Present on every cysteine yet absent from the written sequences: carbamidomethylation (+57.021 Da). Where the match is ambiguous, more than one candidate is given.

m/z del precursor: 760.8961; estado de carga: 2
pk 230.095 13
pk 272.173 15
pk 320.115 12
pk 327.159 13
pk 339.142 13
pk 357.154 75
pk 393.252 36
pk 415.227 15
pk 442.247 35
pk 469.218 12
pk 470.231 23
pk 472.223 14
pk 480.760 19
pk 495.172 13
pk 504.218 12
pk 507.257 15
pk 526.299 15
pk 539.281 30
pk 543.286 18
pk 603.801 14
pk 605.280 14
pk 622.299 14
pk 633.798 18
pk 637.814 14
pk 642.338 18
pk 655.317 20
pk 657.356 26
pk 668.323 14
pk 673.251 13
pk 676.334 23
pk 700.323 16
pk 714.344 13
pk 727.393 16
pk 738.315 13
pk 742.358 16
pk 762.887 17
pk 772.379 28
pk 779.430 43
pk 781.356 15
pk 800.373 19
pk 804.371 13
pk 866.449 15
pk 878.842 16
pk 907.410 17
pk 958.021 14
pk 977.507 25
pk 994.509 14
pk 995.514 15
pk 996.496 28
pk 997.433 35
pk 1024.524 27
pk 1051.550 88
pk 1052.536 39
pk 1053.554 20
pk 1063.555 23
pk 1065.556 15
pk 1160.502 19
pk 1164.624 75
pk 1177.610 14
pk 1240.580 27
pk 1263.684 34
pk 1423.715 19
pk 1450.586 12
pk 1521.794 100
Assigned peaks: y3 +FVK (393.252) | y7 (779.430) | y8 +S (866.449) | y9 +Q (994.509) | y10 +G (1051.550) | y11 +L (1164.624) | y12 +V (1263.684) | y13 +C (1423.715) | b3 +PCV (357.154) | b4 +L (470.231) | b6 +GQ (655.317) | b7 +S (742.358) | y9-NH3 (977.507) | b3-H2O (339.142) | b8-H2O (781.356) | b10-H2O (995.514) | b10-NH3 (996.496) | a2 (230.095) | a4 (442.247)
Best hit: PCVLGQSGITDFVK
Est. probability: 99%
Alternatives: none
Calculated monoisotopic mass: 1519.7705 Da; Precursor mass error: +4.7 ppm; Explained intensity: 40%; Cleavages seen: 8 of 13; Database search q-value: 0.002; Protein match: L-lactate dehydrogenase C chain (Ldhc, P00342); Location: 292-305; Protein's organism: Mus musculus; Peptide ends: one end was not made by the enzyme; Stretches of unproven order: G8-D11, F12-K14

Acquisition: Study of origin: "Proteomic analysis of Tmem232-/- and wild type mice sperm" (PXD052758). Taxon: Mus musculus. Sample conditions: material: sperm from caudal epididymis; time: 8 weeks old; multiplexed genotypes: Tmem232 knockout and wild type. Peptides were produced with trypsin as the protease. MS used: timsTOF Pro. Multiply charged fragments may be listed at their singly charged m/z, since the data were charge-deconvoluted.